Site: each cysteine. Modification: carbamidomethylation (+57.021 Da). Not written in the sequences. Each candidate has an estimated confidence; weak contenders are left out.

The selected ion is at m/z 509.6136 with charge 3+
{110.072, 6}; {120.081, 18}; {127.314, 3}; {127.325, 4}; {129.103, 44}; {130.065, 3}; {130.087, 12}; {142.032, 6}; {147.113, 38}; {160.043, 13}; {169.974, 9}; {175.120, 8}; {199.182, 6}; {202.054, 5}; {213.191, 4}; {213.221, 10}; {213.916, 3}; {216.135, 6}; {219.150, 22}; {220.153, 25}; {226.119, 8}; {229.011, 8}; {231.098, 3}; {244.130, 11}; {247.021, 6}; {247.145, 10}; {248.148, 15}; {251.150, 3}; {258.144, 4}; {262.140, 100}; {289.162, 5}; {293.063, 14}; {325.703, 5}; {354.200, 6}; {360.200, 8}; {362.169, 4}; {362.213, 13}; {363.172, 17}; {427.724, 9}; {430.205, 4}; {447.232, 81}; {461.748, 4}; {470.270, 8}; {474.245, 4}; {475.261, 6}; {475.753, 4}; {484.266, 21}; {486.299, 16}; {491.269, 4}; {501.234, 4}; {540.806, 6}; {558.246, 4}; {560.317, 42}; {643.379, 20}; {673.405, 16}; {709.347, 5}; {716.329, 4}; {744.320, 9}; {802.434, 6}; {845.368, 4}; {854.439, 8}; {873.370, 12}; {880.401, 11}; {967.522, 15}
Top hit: KKHETTELISANR
Conf.: 0.99
Mods: none | Elemental formula: C64H111N21O22 | Theoretical neutral mass: 1525.8213 Da | Error: -1.5 ppm | Explained intensity: 36% | Backbone bonds with an ion: 7 of 12 | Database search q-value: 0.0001 | Organism: Danio rerio
Ions assigned:
{110.072, 6} = H immonium; {120.081, 18} = ?; {127.314, 3} = ?; {127.325, 4} = ?; {129.103, 44} = b2^2; {130.065, 3} = ?; {130.087, 12} = ?; {142.032, 6} = ?; {147.113, 38} = ?; {160.043, 13} = ?; {169.974, 9} = ?; {175.120, 8} = y1; {199.182, 6} = ?; {202.054, 5} = ?; {213.191, 4} = ?; {213.221, 10} = ?; {213.916, 3} = ?; {216.135, 6} = ?; {219.150, 22} = ?; {220.153, 25} = ?; {226.119, 8} = ?; {229.011, 8} = ?; {231.098, 3} = ?; {244.130, 11} = ?; {247.021, 6} = ?; {247.145, 10} = ?; {248.148, 15} = ?; {251.150, 3} = ?; {258.144, 4} = ?; {262.140, 100} = ?; {289.162, 5} = y2; {293.063, 14} = ?; {325.703, 5} = ?; {354.200, 6} = b6-18^2; {360.200, 8} = y3; {362.169, 4} = ?; {362.213, 13} = ?; {363.172, 17} = ?; {427.724, 9} = b7^2; {430.205, 4} = y4-17; {447.232, 81} = y4; {461.748, 4} = ?; {470.270, 8} = ?; {474.245, 4} = ?; {475.261, 6} = b8-18^2; {475.753, 4} = b8-17^2; {484.266, 21} = b8^2; {486.299, 16} = ?; {491.269, 4} = ?; {501.234, 4} = ?; {540.806, 6} = b9^2; {558.246, 4} = ?; {560.317, 42} = y5; {643.379, 20} = ?; {673.405, 16} = y6; {709.347, 5} = ?; {716.329, 4} = ?; {744.320, 9} = ?; {802.434, 6} = ?; {845.368, 4} = ?; {854.439, 8} = b7; {873.370, 12} = ?; {880.401, 11} = ?; {967.522, 15} = b8

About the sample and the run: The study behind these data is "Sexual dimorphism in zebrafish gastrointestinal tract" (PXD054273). The sample was prepared from Danio rerio. Conditions of this sample: material: gastrointestinal tract. Protease for the digest: trypsin. Mass spectrometer Q Exactive HF, fragmentation HCD.